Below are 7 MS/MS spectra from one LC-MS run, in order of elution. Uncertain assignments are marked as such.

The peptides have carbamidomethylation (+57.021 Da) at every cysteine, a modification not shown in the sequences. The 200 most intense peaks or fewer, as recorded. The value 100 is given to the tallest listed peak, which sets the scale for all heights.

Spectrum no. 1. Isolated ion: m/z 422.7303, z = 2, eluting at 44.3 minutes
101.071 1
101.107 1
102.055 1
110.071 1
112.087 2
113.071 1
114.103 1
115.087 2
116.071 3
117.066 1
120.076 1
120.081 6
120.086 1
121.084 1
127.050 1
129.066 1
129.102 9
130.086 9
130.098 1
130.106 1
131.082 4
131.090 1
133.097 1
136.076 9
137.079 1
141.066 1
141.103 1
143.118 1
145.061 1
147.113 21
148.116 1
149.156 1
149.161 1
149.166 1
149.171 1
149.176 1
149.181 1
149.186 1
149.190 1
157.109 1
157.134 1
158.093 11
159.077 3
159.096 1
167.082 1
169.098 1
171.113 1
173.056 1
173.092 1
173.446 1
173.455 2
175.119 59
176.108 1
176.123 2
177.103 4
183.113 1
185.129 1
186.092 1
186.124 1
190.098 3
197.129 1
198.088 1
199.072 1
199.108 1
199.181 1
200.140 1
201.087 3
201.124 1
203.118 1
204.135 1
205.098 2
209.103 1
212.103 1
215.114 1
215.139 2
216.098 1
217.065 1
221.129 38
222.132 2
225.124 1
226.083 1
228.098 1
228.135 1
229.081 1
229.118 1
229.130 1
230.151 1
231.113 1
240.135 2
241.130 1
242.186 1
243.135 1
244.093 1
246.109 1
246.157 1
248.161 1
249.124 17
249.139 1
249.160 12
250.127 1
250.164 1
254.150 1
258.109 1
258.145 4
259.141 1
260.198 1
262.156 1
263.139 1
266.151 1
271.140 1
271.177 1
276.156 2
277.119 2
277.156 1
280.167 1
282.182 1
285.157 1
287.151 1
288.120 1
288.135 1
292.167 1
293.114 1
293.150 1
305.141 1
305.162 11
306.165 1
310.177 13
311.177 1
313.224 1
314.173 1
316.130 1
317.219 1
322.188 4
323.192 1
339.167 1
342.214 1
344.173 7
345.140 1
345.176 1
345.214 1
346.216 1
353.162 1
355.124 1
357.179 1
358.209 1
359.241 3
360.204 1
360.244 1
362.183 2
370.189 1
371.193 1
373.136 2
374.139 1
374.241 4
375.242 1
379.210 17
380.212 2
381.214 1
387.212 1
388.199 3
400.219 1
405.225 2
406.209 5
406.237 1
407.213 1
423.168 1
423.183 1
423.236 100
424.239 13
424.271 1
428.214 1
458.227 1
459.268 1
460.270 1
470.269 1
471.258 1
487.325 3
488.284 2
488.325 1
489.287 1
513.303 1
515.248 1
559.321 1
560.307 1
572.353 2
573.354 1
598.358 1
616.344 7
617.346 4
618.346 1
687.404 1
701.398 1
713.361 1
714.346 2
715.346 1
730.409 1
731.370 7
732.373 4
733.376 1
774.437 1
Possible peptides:
#1 LN[Deamidated]GAEIAR, almost certain, 99%
PTMs: deamidation on N2 | Precursor mass error: +1.2 ppm | Intensity explained: 23% | Neutral mass: 843.446 Da
Annotated peaks: 175.119 y1, 246.157 y2, 359.241 y3, 488.284 y4, 559.321 y5, 280.167 y5++, 616.344 y6, 731.370 y7, 229.118 b2, 357.179 b4, 157.109 y1-H2O, 158.093 y1-NH3, 229.130 y2-NH3, 342.214 y3-NH3, 470.269 y4-H2O, 471.258 y4-NH3, 713.361 y7-H2O, 714.346 y7-NH3, 339.167 b4-H2O, 201.124 a2, 258.145 a3, 244.093 N[Deamidated]GA internal, 258.109 GAE internal, 314.173 AEI internal, 371.193 GAEI internal, 373.136 N[Deamidated]GAE internal, 102.055 immonium E, 112.087 immonium R-NH3, 159.096 y1-NH3 M+1, 176.123 y1 M+1, 360.244 y3 M+1, 374.139 N[Deamidated]GAE internal M+1, 489.287 y4 M+1, 617.346 y6 M+1, 618.346 y6 M+2, 715.346 y7-NH3 M+1, 732.373 y7 M+1, 733.376 y7 M+2

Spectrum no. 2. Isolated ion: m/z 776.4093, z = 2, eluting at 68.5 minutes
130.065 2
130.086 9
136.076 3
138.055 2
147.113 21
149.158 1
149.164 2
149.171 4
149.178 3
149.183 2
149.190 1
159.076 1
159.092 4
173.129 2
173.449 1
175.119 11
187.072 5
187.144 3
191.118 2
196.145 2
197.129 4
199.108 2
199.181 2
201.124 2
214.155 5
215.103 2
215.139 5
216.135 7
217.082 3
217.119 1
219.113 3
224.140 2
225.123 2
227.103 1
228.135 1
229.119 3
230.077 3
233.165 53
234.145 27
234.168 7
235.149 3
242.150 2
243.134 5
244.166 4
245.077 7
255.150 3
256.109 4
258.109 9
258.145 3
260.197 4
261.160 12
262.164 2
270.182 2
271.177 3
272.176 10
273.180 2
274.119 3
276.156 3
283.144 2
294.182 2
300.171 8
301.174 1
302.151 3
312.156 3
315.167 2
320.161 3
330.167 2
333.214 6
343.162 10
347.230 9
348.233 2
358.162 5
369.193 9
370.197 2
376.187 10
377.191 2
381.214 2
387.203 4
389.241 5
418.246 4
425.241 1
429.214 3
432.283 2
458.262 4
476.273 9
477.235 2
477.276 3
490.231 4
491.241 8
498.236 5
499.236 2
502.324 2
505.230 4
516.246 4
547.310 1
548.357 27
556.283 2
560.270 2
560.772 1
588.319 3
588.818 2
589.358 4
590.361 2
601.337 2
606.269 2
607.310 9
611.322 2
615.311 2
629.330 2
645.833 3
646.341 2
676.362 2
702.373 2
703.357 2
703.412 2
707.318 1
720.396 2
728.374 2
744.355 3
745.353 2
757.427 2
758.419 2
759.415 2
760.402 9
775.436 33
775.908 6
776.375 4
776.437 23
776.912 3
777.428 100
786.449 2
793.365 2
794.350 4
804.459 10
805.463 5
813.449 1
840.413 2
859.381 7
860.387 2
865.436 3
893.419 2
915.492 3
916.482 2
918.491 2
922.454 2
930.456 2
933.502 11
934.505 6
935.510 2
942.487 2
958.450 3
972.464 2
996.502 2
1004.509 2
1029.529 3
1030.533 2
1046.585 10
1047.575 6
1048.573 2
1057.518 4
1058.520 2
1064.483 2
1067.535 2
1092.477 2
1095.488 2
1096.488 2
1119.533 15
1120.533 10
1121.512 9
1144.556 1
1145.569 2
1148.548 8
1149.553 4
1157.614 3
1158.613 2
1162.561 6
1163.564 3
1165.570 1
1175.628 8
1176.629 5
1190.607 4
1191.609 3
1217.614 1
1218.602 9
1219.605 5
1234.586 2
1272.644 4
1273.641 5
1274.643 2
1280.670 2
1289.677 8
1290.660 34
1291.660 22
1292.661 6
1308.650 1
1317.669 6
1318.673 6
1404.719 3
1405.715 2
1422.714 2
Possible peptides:
#1 FIDELETRDVVSK selected as M+1, almost certain, 99%
PTMs: none | Intensity explained: 42% | Neutral mass: 1550.804 Da (M+1 peak)
Annotated peaks: 147.113 y1, 234.145 y2, 333.214 y3, 432.283 y4, 547.310 y5, 703.412 y6, 804.459 y7, 933.502 y8, 1046.585 y9, 1175.628 y10, 588.319 y10++, 1290.660 y11, 645.833 y11++, 702.373 y12++, 261.160 b2, 376.187 b3, 505.230 b4, 1004.509 b8, 1119.533 b9, 560.270 b9++, 1218.602 b10, 1317.669 b11, 130.086 y1-NH3, 216.135 y2-H2O, 217.119 y2-NH3, 786.449 y7-H2O, 915.492 y8-H2O, 916.482 y8-NH3, 1157.614 y10-H2O, 1272.644 y11-H2O, 233.165 a2, 477.235 a4, 1190.607 a10, 1289.677 a11, 775.908 precursor++, 201.124 ID-CO internal, 215.103 DV internal, 215.139 EL-CO internal, 217.082 DE-CO internal, 225.123 EL-H2O internal, 229.119 ID internal, 243.134 EL internal, 245.077 DE internal, 358.162 IDE internal, 234.168 a2 M+1, 235.149 y2 M+1, 262.164 b2 M+1, 377.191 b3 M+1, 560.772 b9++ M+1, 588.818 y10++ M+1, 646.341 y11++ M+1, 805.463 y7 M+1, 934.505 y8 M+1, 935.510 y8 M+2, 1120.533 b9 M+1, 1158.613 y10-H2O M+1, 1176.629 y10 M+1, 1191.609 a10 M+1, 1219.605 b10 M+1, 1273.641 y11-H2O M+1, 1274.643 y11-H2O M+2, 1291.660 y11 M+1, 1292.661 y11 M+2, 1318.673 b11 M+1

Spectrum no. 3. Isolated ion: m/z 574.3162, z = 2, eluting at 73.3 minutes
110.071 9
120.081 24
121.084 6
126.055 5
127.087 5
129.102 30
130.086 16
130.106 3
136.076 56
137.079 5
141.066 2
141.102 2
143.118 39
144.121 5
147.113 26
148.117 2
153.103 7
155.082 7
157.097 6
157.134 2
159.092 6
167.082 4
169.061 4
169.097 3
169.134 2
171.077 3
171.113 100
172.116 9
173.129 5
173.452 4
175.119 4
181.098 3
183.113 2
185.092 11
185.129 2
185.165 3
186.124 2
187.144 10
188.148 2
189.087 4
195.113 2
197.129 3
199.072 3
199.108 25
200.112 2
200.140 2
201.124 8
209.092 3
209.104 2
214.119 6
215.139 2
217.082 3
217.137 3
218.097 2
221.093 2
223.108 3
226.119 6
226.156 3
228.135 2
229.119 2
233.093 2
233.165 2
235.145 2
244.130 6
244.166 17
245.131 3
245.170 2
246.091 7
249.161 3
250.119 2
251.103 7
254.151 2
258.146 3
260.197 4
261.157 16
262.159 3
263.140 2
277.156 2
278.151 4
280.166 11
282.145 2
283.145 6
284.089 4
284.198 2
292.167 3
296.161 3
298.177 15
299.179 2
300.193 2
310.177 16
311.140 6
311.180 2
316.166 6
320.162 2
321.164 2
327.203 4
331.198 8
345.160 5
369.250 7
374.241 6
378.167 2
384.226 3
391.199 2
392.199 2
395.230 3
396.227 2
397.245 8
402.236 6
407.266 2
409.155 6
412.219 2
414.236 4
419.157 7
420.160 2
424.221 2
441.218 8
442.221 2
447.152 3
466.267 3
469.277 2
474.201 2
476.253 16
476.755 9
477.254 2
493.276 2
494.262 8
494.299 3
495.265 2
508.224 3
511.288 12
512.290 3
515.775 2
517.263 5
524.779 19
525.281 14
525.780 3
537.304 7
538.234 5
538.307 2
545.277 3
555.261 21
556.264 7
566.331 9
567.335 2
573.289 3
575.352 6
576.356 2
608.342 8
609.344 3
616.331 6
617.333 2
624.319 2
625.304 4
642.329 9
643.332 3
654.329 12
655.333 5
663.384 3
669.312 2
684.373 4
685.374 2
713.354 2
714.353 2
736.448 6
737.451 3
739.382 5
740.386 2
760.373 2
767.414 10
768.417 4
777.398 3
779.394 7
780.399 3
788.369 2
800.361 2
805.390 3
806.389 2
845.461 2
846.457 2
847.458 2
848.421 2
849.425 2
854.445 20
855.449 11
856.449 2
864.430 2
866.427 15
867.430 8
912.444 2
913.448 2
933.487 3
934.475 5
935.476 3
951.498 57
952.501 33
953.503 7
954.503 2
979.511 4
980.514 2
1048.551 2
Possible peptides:
#1 GVIPYVDASPK selected as M+2, almost certain, 98%
PTMs: none | Intensity explained: 16% | Neutral mass: 1146.618 Da (M+2 peak)
Annotated peaks: 147.113 y1, 244.166 y2, 331.198 y3, 402.236 y4, 517.263 y5, 616.331 y6, 779.394 y7, 157.097 b2, 130.086 y1-NH3, 226.156 y2-H2O, 384.226 y4-H2O, 129.102 a2, 136.076 immonium Y, 130.106 a2 M+1, 137.079 immonium Y M+1, 148.117 y1 M+1, 245.170 y2 M+1, 617.333 y6 M+1, 780.399 y7 M+1

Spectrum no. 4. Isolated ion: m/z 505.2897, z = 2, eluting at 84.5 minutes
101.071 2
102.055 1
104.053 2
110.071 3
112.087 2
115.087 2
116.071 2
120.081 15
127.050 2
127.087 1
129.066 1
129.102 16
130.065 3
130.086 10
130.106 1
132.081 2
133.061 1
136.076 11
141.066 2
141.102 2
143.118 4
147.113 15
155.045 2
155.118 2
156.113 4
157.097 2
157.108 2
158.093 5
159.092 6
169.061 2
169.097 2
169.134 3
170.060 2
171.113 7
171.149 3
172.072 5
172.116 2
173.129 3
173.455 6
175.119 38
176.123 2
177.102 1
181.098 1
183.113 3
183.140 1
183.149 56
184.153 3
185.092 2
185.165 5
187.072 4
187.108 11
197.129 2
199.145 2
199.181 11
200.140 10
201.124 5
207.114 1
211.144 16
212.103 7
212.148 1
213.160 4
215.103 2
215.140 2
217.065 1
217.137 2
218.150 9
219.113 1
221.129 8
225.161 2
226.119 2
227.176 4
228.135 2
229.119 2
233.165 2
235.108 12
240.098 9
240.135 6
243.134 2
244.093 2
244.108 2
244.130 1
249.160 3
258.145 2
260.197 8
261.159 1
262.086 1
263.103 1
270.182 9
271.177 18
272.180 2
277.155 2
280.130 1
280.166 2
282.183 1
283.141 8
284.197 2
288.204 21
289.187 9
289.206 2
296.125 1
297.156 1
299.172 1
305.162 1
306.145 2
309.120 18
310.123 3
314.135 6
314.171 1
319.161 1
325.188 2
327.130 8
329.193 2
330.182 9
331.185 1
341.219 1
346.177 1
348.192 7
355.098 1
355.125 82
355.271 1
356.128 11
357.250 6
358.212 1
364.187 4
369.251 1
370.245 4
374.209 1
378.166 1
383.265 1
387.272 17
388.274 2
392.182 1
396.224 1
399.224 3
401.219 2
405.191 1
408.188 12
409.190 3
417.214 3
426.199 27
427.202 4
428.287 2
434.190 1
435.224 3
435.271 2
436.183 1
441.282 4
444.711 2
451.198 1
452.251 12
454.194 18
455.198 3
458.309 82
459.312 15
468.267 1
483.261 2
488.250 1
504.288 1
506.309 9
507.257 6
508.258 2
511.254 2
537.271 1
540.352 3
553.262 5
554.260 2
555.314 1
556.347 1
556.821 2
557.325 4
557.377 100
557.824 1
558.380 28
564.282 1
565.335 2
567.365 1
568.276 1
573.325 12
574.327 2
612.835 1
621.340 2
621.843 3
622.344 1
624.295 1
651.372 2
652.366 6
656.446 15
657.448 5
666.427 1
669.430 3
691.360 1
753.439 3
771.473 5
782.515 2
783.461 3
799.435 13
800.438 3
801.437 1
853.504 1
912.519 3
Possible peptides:
#1 PIFSIYAAK, highly likely, 95%
PTMs: none | Precursor mass error: +0.4 ppm | Intensity explained: 20% | Neutral mass: 1008.565 Da
Annotated peaks: 147.113 y1, 218.150 y2, 289.187 y3, 452.251 y4, 565.335 y5, 652.366 y6, 799.435 y7, 912.519 y8, 211.144 b2, 358.212 b3, 129.102 y1-H2O, 130.086 y1-NH3, 200.140 y2-H2O, 201.124 y2-NH3, 271.177 y3-H2O, 435.224 y4-NH3, 183.149 a2, 120.081 immonium F, 136.076 immonium Y, 130.106 y1-H2O M+1, 184.153 a2 M+1, 212.148 b2 M+1, 272.180 y3-H2O M+1, 800.438 y7 M+1, 801.437 y7 M+2

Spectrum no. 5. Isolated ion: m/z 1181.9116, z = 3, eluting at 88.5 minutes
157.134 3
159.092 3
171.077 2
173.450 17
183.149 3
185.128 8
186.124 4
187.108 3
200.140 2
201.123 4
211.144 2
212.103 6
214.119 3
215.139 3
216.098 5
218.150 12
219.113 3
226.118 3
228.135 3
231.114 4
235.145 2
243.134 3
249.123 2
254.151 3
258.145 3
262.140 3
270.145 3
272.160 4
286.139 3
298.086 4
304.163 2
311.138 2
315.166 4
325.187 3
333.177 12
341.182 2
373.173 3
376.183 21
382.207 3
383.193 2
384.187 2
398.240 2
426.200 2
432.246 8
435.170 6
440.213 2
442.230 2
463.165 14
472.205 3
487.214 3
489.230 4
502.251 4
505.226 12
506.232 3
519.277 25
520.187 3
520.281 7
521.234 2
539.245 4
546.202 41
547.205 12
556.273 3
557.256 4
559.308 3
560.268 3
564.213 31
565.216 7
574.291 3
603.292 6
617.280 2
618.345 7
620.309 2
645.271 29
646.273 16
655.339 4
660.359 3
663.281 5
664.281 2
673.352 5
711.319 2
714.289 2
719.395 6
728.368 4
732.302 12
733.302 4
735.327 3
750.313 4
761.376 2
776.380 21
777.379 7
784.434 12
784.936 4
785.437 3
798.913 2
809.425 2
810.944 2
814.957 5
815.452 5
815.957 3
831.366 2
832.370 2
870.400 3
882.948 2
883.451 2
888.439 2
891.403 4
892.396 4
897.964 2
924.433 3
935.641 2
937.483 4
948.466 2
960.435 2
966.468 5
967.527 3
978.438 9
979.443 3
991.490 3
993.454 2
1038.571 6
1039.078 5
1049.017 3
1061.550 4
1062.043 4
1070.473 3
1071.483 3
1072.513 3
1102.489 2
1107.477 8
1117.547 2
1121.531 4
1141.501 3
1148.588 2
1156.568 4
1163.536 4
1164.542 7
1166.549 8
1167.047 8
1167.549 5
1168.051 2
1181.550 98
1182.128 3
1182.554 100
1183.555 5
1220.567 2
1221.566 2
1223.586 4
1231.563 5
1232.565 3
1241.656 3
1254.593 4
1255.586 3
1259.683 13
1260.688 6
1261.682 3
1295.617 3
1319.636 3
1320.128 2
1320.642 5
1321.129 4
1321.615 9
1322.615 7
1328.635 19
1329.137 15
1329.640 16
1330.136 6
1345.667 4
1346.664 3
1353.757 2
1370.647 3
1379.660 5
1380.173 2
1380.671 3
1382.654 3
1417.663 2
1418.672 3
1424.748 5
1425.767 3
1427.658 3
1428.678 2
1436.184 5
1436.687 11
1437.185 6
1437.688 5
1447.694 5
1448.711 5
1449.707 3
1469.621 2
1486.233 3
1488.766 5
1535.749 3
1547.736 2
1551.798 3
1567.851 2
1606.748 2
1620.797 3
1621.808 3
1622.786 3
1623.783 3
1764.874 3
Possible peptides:
#1 LASSTNVNTPNIGMYTDK[Methyl]STITLESDGTIEGGDK, less likely, 35%
Neutral mass: 3542.713 Da
Annotated peaks: 262.140 y2, 376.183 y4, 505.226 y5, 776.380 y8, 891.403 y9, 978.438 y10, 1107.477 y11, 1220.567 y12, 1321.615 y13, 1535.749 y15, 1622.786 y16, 1764.874 y17, 882.948 y17++, 1072.513 y20++, 1166.549 y22++, 1328.635 y25++, 1436.184 y27++, 185.128 b2, 272.160 b3, 673.352 b7, 888.439 b9, 487.214 y5-H2O, 960.435 y10-H2O, 1417.663 y14-NH3, 1319.636 y25-H2O++, 1370.647 y26-NH3++, 1427.658 y27-NH3++, 254.151 b3-H2O, 341.182 b4-H2O, 442.230 b5-H2O, 556.273 b6-H2O, 557.256 b6-NH3, 655.339 b7-H2O, 157.134 a2, 315.166 TNV internal, 325.187 PNI internal, 382.207 PNIG internal, 506.232 y5 M+1, 777.379 y8 M+1, 883.451 y17++ M+1, 979.443 y10 M+1, 1167.047 y22++ M+1, 1167.549 y22++ M+2, 1168.051 y22++ M+3, 1221.566 y12 M+1, 1320.128 y25-H2O++ M+1, 1322.615 y13 M+1, 1329.137 y25++ M+1, 1329.640 y25++ M+2, 1330.136 y25++ M+3, 1418.672 y14-NH3 M+1, 1436.687 y27++ M+1, 1437.185 y27++ M+2, 1437.688 y27++ M+3, 1623.783 y16 M+1

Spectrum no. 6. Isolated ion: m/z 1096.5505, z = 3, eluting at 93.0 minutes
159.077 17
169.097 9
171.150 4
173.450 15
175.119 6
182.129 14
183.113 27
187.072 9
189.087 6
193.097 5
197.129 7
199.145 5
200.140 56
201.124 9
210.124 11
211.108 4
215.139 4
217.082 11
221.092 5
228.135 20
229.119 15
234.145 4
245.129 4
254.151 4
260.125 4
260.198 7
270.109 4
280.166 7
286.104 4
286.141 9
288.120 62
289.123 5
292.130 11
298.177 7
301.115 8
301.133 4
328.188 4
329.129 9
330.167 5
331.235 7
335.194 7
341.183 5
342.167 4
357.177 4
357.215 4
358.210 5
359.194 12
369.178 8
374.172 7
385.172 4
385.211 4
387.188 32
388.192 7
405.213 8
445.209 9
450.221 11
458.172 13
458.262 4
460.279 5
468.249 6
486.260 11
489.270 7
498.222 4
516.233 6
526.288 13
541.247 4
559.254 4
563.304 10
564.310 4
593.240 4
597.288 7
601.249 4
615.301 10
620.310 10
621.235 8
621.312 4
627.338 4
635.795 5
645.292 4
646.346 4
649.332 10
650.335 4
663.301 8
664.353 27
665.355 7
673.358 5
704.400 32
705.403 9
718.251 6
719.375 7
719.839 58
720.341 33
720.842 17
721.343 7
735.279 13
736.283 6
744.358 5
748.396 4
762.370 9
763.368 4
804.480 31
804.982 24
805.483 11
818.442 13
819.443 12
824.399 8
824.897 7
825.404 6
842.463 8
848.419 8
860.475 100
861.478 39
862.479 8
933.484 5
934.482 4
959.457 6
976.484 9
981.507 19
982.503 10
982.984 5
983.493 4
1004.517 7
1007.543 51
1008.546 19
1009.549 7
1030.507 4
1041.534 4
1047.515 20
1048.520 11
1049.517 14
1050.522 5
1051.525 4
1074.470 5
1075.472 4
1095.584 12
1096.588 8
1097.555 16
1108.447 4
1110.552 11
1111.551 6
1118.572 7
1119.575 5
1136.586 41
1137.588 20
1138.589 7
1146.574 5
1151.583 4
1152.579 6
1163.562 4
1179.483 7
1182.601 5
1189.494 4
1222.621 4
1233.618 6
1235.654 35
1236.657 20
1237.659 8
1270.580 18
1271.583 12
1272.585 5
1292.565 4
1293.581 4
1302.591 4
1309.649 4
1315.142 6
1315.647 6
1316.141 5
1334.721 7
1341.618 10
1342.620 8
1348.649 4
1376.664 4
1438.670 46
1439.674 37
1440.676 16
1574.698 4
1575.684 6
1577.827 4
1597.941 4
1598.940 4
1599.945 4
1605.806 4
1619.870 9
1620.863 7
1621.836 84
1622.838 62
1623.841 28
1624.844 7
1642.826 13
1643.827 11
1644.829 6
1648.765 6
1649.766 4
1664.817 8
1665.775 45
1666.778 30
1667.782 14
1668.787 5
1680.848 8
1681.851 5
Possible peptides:
#1 TGMVDEIVPLYDLRGYIQ[Deamidated]AFANAVYQNPK selected as M+1, about even, 40%
#2 TGMVDEIVPLYDLRGYIQAFANAVYQNPK selected as M+2, less likely, 15%
The extra dalton could be deamidation or an isotope peak.
Neutral mass: 3286.630 Da (M+1 peak)
Annotated peaks under the best match: 358.210 y3, 649.332 y5, 748.396 y6, 933.484 y8, 1004.517 y9, 1151.583 y10, 1222.621 y11, 159.077 b2, 341.183 y3-NH3, 1642.826 b15-NH3, 1643.827 precursor++, 650.335 y5 M+1, 934.482 y8 M+1, 1152.579 y10 M+1

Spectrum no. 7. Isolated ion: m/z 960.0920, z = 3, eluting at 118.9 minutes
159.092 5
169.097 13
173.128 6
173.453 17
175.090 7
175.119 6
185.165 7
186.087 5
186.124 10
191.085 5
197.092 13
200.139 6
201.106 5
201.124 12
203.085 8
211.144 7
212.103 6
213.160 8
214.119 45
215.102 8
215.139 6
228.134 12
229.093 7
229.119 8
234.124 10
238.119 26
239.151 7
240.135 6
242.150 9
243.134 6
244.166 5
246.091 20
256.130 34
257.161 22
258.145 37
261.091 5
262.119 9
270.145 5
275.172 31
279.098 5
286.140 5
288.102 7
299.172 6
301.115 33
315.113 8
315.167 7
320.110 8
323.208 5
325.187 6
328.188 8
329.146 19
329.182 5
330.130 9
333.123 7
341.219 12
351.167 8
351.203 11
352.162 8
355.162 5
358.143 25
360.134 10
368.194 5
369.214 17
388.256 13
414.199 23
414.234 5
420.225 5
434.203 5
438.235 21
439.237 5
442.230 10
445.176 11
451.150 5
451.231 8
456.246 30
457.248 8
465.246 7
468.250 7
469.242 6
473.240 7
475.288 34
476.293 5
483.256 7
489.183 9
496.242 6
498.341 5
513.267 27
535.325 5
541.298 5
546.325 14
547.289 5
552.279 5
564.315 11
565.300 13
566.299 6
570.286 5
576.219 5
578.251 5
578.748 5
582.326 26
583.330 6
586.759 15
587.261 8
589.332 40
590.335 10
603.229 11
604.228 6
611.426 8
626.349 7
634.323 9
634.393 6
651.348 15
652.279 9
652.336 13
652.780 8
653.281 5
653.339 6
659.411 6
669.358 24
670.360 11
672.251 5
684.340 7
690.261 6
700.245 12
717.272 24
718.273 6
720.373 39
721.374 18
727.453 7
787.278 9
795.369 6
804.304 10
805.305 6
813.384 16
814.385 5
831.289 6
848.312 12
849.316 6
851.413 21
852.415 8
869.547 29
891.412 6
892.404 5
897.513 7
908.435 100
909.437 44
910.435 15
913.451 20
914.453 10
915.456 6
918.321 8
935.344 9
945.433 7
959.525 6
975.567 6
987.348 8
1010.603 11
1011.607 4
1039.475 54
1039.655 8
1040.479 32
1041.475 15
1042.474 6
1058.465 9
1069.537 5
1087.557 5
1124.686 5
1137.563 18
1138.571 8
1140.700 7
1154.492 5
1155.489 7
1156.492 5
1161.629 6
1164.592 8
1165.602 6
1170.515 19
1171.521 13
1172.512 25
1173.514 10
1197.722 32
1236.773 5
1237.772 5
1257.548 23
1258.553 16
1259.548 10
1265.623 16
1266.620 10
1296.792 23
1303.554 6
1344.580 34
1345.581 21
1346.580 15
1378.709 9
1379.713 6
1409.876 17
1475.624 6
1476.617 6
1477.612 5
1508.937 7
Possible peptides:
#1 VNPGTLSPM[Oxidation]EMNNMSSMMGMMNSIQK selected as M+2, about even, 45%
#2 VNPGTLSPMEMNNM[Oxidation]SSMMGMMNSIQK selected as M+2, less likely, 20%
#3 VNPGTLSPMEM[Oxidation]NNMSSMMGMMNSIQK selected as M+2, less likely, 15%
The site of the modification is ambiguous.
Neutral mass: 2877.254 Da (M+2 peak)
Annotated peaks under the best match: 275.172 y2, 388.256 y3, 475.288 y4, 589.332 y5, 720.373 y6, 851.413 y7, 908.435 y8, 1039.475 y9, 1170.515 y10, 1257.548 y11, 1344.580 y12, 1475.624 y13, 214.119 b2, 368.194 b4, 469.242 b5, 582.326 b6, 669.358 b7, 913.451 b9, 257.161 y2-H2O, 258.145 y2-NH3, 891.412 y8-NH3, 197.092 b2-NH3, 351.167 b4-NH3, 451.231 b5-H2O, 564.315 b6-H2O, 565.300 b6-NH3, 651.348 b7-H2O, 652.336 b7-NH3, 186.124 a2, 238.119 PGT-H2O internal, 256.130 PGT internal, 315.113 NMS-H2O internal, 315.167 NSI internal, 320.110 MMG internal, 329.182 SIQ internal, 333.123 NMS internal, 360.134 MNN internal, 369.214 PGTL internal, 451.150 MMGM internal, 456.246 PGTLS internal, 457.248 PGTLS internal M+1, 476.293 y4 M+1, 566.299 b6-NH3 M+1, 583.330 b6 M+1, 590.335 y5 M+1, 653.339 b7-NH3 M+1, 670.360 b7 M+1, 721.374 y6 M+1, 852.415 y7 M+1, 909.437 y8 M+1, 910.435 y8 M+2, 914.453 b9 M+1, 915.456 b9 M+2, 1040.479 y9 M+1, 1041.475 y9 M+2, 1042.474 y9 M+3, 1171.521 y10 M+1, 1258.553 y11 M+1, 1259.548 y11 M+2, 1345.581 y12 M+1, 1346.580 y12 M+2, 1476.617 y13 M+1, 1477.612 y13 M+2

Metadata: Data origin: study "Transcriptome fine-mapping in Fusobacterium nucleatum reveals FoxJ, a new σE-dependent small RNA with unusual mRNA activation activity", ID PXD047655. Species sampled: Fusobacterium nucleatum subsp. nucleatum ATCC 23726. Sample conditions: strain: ATCC 23726; material: cells; genome: NZ_CP028109.1. Enzymatic digestion was performed using trypsin. MS/MS on Orbitrap Fusion, fragmentation by HCD.